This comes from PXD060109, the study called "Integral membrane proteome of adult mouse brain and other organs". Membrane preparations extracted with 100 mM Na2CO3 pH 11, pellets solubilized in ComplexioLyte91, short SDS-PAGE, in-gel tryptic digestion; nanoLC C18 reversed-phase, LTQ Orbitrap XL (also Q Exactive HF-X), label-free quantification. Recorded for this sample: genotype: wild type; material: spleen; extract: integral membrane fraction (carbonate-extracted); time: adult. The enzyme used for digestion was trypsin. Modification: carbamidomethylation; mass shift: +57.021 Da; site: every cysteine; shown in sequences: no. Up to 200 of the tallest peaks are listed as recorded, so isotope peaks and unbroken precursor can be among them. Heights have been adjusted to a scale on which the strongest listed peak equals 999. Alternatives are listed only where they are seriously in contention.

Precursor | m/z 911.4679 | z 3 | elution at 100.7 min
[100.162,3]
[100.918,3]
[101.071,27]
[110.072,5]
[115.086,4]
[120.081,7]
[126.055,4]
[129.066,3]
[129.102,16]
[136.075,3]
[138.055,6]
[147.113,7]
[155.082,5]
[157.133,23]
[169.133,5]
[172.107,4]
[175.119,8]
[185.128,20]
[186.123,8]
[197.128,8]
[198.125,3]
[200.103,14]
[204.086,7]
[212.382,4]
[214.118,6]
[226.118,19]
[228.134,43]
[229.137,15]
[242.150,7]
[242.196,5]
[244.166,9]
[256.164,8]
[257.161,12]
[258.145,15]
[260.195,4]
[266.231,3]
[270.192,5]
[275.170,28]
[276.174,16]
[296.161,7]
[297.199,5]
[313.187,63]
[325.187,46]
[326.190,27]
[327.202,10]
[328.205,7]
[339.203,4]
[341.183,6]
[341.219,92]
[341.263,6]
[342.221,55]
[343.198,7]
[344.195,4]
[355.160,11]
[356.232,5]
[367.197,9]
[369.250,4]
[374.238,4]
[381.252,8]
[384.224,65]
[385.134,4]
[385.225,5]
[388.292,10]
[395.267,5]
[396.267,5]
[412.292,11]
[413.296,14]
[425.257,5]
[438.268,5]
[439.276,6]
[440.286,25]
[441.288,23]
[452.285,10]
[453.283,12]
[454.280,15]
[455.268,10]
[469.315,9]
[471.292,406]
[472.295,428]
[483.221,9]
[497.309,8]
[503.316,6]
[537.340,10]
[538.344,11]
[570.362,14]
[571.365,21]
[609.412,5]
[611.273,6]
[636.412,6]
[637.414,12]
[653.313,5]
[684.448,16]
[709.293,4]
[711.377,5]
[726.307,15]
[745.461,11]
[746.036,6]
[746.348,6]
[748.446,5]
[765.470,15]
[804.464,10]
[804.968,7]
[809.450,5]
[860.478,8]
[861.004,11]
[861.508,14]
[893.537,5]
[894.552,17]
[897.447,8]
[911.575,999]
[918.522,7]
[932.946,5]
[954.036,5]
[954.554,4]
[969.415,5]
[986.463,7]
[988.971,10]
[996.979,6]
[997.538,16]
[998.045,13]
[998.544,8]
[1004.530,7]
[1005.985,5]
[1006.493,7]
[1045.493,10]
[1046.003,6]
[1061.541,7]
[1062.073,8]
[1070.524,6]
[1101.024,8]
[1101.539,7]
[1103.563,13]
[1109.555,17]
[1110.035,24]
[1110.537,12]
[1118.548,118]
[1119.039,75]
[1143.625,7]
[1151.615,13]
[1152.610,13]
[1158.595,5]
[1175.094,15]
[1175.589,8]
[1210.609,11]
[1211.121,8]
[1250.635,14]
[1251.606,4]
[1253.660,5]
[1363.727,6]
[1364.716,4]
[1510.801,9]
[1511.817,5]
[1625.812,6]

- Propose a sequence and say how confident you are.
  * ALQALPQEQQDFLFNEDNKDKLK 0.99

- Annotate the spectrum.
  y1 = 147.113; y2 = 260.195; y3 = 388.292; y4 = 503.316; y6 = 745.461; y7 = 860.478; y9 = 1103.563; y10 = 1250.635; y11 = 1363.727; y12 = 1510.801; y13 = 1625.812; y16++ = 1005.985; y18++ = 1118.548; y19++ = 1175.094; y20++ = 1210.609; b2 = 185.128; b3 = 313.187; b4 = 384.224; b5 = 497.309; y1-H2O = 129.102; y15-NH3++ = 932.946; y16-H2O++ = 996.979; y18-H2O++ = 1109.555; y18-NH3++ = 1110.035; b3-NH3 = 296.161; b4-NH3 = 367.197; a2 = 157.133; a4 = 356.232; a5 = 469.315; internal-LPQ = 339.203; internal-PQE = 355.160; internal-PQEQ = 483.221; internal-PQEQQD = 726.307; imm Q = 101.071; imm F = 120.081; b4 13C = 385.225; y16++ 13C = 1006.493; y18-NH3++ 13C = 1110.537; y19++ 13C = 1175.589; y12 13C = 1511.817

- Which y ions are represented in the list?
  y1, y2, y3, y4, y6, y7, y9, y10, y11, y12, y13, y16, y18, y19 and y20.

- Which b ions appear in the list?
  b2, b3, b4 and b5.